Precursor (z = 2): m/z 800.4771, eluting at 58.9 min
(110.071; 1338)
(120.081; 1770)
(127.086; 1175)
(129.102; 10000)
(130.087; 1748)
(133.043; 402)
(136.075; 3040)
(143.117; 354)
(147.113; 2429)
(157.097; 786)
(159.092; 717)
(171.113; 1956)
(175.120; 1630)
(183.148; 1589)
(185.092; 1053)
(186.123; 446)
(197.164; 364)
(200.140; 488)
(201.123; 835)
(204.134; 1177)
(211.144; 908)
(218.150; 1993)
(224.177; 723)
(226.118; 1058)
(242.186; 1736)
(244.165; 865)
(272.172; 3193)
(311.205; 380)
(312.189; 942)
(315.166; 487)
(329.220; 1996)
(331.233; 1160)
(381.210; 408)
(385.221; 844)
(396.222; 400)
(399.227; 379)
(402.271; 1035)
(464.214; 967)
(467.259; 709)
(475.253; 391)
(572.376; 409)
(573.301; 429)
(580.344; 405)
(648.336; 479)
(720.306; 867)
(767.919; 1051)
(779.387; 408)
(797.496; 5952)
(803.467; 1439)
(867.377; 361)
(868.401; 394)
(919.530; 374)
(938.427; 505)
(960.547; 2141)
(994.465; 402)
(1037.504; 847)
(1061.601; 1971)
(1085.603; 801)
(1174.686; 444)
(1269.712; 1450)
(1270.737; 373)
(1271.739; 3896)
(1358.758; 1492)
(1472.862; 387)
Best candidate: KLSPLTYPQGLALAK (0.99)
Modified residues: none | Theoretical neutral mass: 1598.9396 Da | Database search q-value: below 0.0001 | From protein: Uncharacterized protein (DPMN_034736, A0A9D4M814) | Organism: Dreissena polymorpha | Measured neutral mass: 1598.940 Da
Marked peaks: 129.102 y1-18, 130.087 y1-17, 136.075 Y immonium, 143.117 GL-28 internal, 147.113 y1, 157.097 SP-28 internal, 171.113 GL internal, 183.148 PL-28 internal, 185.092 SP internal, 200.140 y2-18, 201.123 y2-17, 211.144 PL internal, 218.150 y2, 224.177 b2-18, 226.118 PQ internal, 242.186 b2, 311.205 b3-18, 312.189 b3-17, 329.220 b3, 331.233 y3, 396.222 PQGL internal, 399.227 SPLT internal, 402.271 y4, 467.259 PQGLA internal, 475.253 PLTY internal, 572.376 y6, 580.344 PQGLAL internal, 797.496 y8, 803.467 b7, 960.547 y9, 1061.601 y10, 1085.603 b10, 1174.686 y11, 1269.712 b12, 1271.739 y12, 1358.758 y13

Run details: In terms of species, the sample is from Dreissena polymorpha. Cleaved with trypsin. For these measurements the instrument was Q Exactive.